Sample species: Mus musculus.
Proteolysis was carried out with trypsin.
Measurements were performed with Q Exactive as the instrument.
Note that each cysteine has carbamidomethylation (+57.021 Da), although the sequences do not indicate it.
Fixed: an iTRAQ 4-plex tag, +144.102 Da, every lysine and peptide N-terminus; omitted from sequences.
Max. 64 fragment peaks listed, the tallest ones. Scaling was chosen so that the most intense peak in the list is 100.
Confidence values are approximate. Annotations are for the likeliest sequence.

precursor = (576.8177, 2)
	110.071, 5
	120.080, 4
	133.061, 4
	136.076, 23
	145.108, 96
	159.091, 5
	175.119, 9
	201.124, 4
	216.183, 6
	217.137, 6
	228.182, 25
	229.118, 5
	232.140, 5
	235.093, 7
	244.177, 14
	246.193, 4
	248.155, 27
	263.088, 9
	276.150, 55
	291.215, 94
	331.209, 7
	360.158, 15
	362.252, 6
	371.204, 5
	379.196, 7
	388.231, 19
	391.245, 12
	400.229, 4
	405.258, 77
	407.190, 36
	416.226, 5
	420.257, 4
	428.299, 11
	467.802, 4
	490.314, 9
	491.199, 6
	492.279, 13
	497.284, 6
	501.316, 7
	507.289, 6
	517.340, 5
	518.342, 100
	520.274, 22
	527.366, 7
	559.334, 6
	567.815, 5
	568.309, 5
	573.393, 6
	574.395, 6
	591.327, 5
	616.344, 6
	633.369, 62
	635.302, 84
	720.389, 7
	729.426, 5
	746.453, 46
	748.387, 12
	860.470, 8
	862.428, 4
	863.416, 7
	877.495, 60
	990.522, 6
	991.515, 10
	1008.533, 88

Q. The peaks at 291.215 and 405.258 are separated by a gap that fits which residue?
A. gap=114.043; residue=asparagine (N); residue mass=114.043

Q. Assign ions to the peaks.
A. {"518.342": "y(3)", "145.108": "whole tag", "291.215": "y(1)", "635.302": "b(4)", "405.258": "y(2)", "633.369": "y(4)", "877.495": "y(6)", "276.150": "b(1)", "746.453": "y(5)", "407.190": "b(2)", "248.155": "a(1)", "520.274": "b(3)", "388.231": "y(2)-17", "360.158": "MLD internal", "492.279": "a(3)", "748.387": "b(5)", "860.470": "y(6)-17", "379.196": "a(2)", "720.389": "a(5)", "501.316": "y(3)-17", "616.344": "y(4)-17", "568.309": "prec-17(2+)", "567.815": "prec-18(2+)", "229.118": "LD internal", "729.426": "y(5)-17", "862.428": "b(6)", "201.124": "LD-28 internal"}

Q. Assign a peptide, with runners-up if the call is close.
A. MMLDLNK
Posterior probability: 0.90

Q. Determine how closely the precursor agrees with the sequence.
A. theoretical_mz=576.8216; error=-6.7 ppm.